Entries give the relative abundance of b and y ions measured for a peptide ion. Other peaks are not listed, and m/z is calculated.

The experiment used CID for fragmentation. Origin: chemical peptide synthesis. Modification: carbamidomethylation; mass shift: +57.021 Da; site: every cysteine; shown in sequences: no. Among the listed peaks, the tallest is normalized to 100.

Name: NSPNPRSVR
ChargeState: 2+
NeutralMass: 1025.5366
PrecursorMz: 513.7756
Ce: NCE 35
MZ	Intensity (%)	label
175.119	38	y1
202.082	7	b2
259.164	2	y4 2+
274.187	5	y2
299.135	10	b3
307.690	12	y5 2+
333.670	3	b6 2+
361.219	20	y3
364.712	5	y6 2+
377.186	8	b7 2+
413.178	100	b4
413.238	100	y7 2+
426.720	11	b8 2+
456.754	50	y8 2+
517.320	2	y4
614.373	14	y5
666.332	16	b6
728.416	7	y6
753.364	7	b7
825.469	18	y7
852.432	50	b8
912.501	2	y8
//

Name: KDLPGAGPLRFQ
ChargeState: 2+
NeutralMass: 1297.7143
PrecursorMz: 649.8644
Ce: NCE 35
MZ	Intensity (%)	label
244.129	11	b2
294.145	2	y2
320.177	1	b7 2+
357.213	19	b3
359.206	1	y6 2+
423.235	1	y8 2+
425.245	1	b9 2+
450.246	3	y3
454.266	2	b4
471.761	14	y9 2+
503.296	5	b10 2+
511.287	2	b5
528.303	18	y10 2+
563.330	2	y4
576.830	8	b11 2+
582.325	7	b6
585.817	3	y11 2+
639.346	2	b7
660.383	8	y5
717.404	18	y6
736.399	1	b8
788.441	5	y7
845.463	12	y8
849.483	2	b9
942.516	100	y9
1005.584	1	b10
1055.600	26	y10
1152.652	2	b11
1170.627	16	y11
//

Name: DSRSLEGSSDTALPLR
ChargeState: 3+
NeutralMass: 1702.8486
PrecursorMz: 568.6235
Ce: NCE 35
MZ	Intensity (%)	label
175.119	3	y1
193.132	1	y3 2+
203.066	1	b2
223.603	1	b4 2+
249.674	2	y4 2+
280.145	1	b5 2+
285.192	1	y5 2+
288.203	2	y2
335.716	5	y6 2+
344.667	2	b6 2+
359.167	1	b3
373.177	1	b7 2+
385.256	100	y3
393.229	3	y7 2+
416.693	4	b8 2+
436.745	4	y8 2+
446.199	3	b4
460.209	11	b9 2+
480.261	2	y9 2+
498.340	87	y4
508.772	11	y10 2+
517.723	28	b10 2+
559.283	37	b5
569.377	1	y5
573.293	1	y11 2+
603.765	87	b12 2+
629.836	3	y12 2+
660.307	71	b13 2+
670.425	14	y6
673.352	2	y13 2+
688.326	16	b6
708.834	2	b14 2+
745.348	6	b7
751.402	2	y14 2+
765.376	5	b15 2+
785.452	10	y7
794.918	2	y15 2+
832.380	14	b8
872.484	3	y8
919.412	9	b9
959.516	1	y9
1016.537	1	y10
1034.438	4	b10
1135.486	1	b11
1145.580	1	y11
1206.523	2	b12
1319.607	1	b13
//

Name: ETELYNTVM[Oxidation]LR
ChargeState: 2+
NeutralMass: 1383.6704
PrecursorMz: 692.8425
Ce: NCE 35
MZ	Intensity (%)	label
231.098	1	b2
288.203	12	y2
318.181	1	y5 2+
360.140	9	b3
375.202	1	y6 2+
435.238	43	y3
473.224	9	b4
513.276	6	y8 2+
534.307	30	y4
577.797	10	y9 2+
635.354	35	y5
636.288	25	b5
749.397	100	y6
750.330	26	b6
851.378	6	b7
912.461	84	y7
950.447	10	b8
1025.545	22	y8
1097.482	6	b9
1154.587	7	y9
1210.566	5	b10
1255.635	1	y10
//

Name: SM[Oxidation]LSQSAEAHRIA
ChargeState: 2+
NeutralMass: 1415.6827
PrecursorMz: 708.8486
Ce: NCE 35
MZ	Intensity (%)	label
235.075	7	b2
348.159	6	b3
359.240	20	y3
384.212	2	y7 2+
435.191	5	b4
496.299	27	y4
535.273	11	y10 2+
563.249	5	b5
567.336	40	y5
591.815	20	y11 2+
607.783	74	b11 2+
650.281	30	b6
664.325	100	b12 2+
665.333	16	y12 2+
696.379	20	y6
721.319	1	b7
767.416	16	y7
850.361	5	b8
854.448	30	y8
921.398	5	b9
982.506	16	y9
1058.457	15	b10
1069.538	20	y10
1182.623	11	y11
1214.558	1	b11
//

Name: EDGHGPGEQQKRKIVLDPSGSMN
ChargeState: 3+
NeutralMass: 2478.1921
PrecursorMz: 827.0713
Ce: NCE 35
MZ	Intensity (%)	label
264.101	1	y2
325.630	1	b7 2+
351.133	1	y3
390.151	1	b8 2+
408.155	1	y4
439.157	2	b4
454.181	1	b9 2+
495.187	1	y5
496.179	3	b5
518.210	1	b10 2+
580.803	1	y11 2+
582.257	1	b11 2+
592.240	46	y6
593.231	13	b6
650.253	1	b7
658.853	1	y12 2+
660.308	1	b12 2+
707.266	5	y7
722.901	1	y13 2+
724.355	2	b13 2+
779.295	4	b8
780.898	3	b14 2+
786.930	1	y14 2+
820.351	1	y8
830.432	1	b15 2+
850.959	1	y15 2+
886.974	9	b16 2+
907.354	1	b9
915.481	1	y16 2+
919.419	1	y9
943.991	1	y17 2+
944.487	100	b17 2+
992.518	10	y18 2+
993.014	10	b18 2+
1021.028	14	y19 2+
1032.503	1	y10
1035.413	1	b10
1036.530	4	b19 2+
1065.040	3	b20 2+
1089.558	1	y20 2+
1108.556	10	b21 2+
1118.069	1	y21 2+
1160.598	1	y11
1163.508	1	b11
1174.077	12	b22 2+
1316.699	1	y12
1319.609	1	b12
1444.794	1	y13
1887.967	1	b17
//

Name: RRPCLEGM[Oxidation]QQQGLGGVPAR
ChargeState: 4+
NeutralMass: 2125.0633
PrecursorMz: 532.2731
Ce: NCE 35
MZ	Intensity (%)	label
157.108	1	b2 2+
172.108	2	y3 2+
175.119	3	y1
221.642	2	y4 2+
228.464	1	b5 3+
246.156	2	y2
250.153	1	y5 2+
271.478	1	b6 3+
278.664	3	y6 2+
290.485	1	b7 3+
313.210	1	b2
335.206	5	y7 2+
339.497	2	b8 3+
342.192	1	b5 2+
343.209	33	y3
363.716	6	y8 2+
382.183	5	b9 3+
410.262	2	b3
424.869	28	b10 3+
427.746	7	y9 2+
435.224	1	b7 2+
442.277	6	y4
467.556	33	b11 3+
486.563	77	b12 3+
491.775	4	y10 2+
499.299	31	y5
524.257	98	b13 3+
543.265	38	b14 3+
556.320	100	y6
570.293	1	b4
572.771	9	b9 2+
627.645	4	b17 3+
636.800	15	b10 2+
651.324	4	b18 3+
657.833	2	y13 2+
669.404	11	y7
683.377	3	b5
700.830	21	b11 2+
722.354	1	y14 2+
726.426	24	y8
729.340	97	b12 2+
785.883	14	b13 2+
812.420	1	b6
814.393	4	b14 2+
854.484	6	y9
869.441	1	b7
892.438	5	b16 2+
907.438	1	y17 2+
976.483	1	b18 2+
982.543	1	y10
//

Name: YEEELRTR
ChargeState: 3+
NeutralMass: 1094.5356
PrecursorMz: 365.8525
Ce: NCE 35
MZ	Intensity (%)	label
138.587	1	y2 2+
175.119	1	y1
216.638	1	y3 2+
273.180	26	y4 2+
276.167	2	y2
293.113	15	b2
337.701	5	y5 2+
402.222	100	y6 2+
410.695	1	b6 2+
422.156	1	b3
432.268	1	y3
461.219	2	b7 2+
466.743	57	y7 2+
545.352	1	y4
551.198	3	b4
664.282	1	b5
820.384	1	b6
//

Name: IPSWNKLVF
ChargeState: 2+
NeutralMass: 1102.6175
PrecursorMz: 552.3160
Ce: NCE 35
MZ	Intensity (%)	label
166.086	8	y1
211.144	5	b2
265.155	9	y2
298.176	2	b3
363.700	2	b6 2+
378.239	1	y3
403.732	1	y6 2+
420.242	6	b7 2+
447.248	7	y7 2+
469.777	36	b8 2+
484.255	2	b4
495.774	100	y8 2+
506.334	2	y4
598.298	2	b5
620.377	6	y5
726.393	8	b6
806.456	5	y6
839.477	14	b7
893.488	17	y7
938.546	25	b8
990.541	7	y8
//

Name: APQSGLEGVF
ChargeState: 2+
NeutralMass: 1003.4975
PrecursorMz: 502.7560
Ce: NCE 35
MZ	Intensity (%)	label
166.086	23	y1
169.097	1	b2
265.155	1	y2
297.156	2	b3
322.176	6	y3
384.188	2	b4
441.209	3	b5
451.219	24	y4
554.293	26	b6
564.303	1	y5
621.324	2	y6
683.336	12	b7
708.356	2	y7
740.357	4	b8
839.426	100	b9
933.468	1	y9
//

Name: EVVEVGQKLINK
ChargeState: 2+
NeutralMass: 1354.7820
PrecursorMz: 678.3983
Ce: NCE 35
MZ	Intensity (%)	label
229.118	24	b2
261.156	26	y2
328.187	15	b3
374.240	17	y3
400.753	1	y7 2+
435.240	1	b8 2+
450.287	14	y8 2+
457.229	30	b4
487.324	21	y4
491.782	1	b9 2+
514.809	21	y9 2+
548.324	1	b10 2+
556.298	14	b5
564.343	83	y10 2+
613.877	13	y11 2+
615.419	13	y5
741.378	4	b7
743.477	8	y6
800.499	100	y7
869.473	7	b8
899.567	50	y8
982.557	17	b9
1028.610	29	y9
1095.641	29	b10
1127.678	13	y10
1209.684	11	b11
//

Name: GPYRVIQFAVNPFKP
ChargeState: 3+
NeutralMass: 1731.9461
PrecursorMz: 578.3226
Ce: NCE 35
MZ	Intensity (%)	label
196.121	1	y3 2+
244.166	2	y2
287.161	1	b5 2+
318.145	1	b3
343.703	1	b6 2+
351.203	1	y6 2+
391.234	1	y3
407.732	5	b7 2+
460.255	3	y8 2+
474.246	1	b4
481.266	3	b8 2+
488.287	8	y4
516.785	17	b9 2+
524.285	2	y9 2+
566.319	11	b10 2+
573.314	1	b5
602.330	5	y5
623.341	8	b11 2+
630.361	1	y11 2+
671.867	1	b12 2+
686.398	2	b6
701.398	9	y6
708.411	1	y12 2+
745.401	37	b13 2+
772.435	3	y7
789.943	9	y13 2+
809.449	100	b14 2+
814.457	2	b7
919.504	3	y8
961.525	1	b8
1032.562	1	b9
1047.562	1	y9
1131.631	2	b10
1245.674	3	b11
1342.727	1	b12
1489.795	1	b13
//

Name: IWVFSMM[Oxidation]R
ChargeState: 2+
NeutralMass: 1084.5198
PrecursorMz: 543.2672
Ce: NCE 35
MZ	Intensity (%)	label
175.119	2	y1
300.171	57	b2
322.154	2	y2
344.151	1	y5 2+
393.685	2	y6 2+
399.239	24	b3
453.195	10	y3
486.725	9	y7 2+
546.307	1	b4
633.340	3	b5
687.295	47	y5
764.380	3	b6
786.364	100	y6
911.415	3	b7
972.443	3	y7
//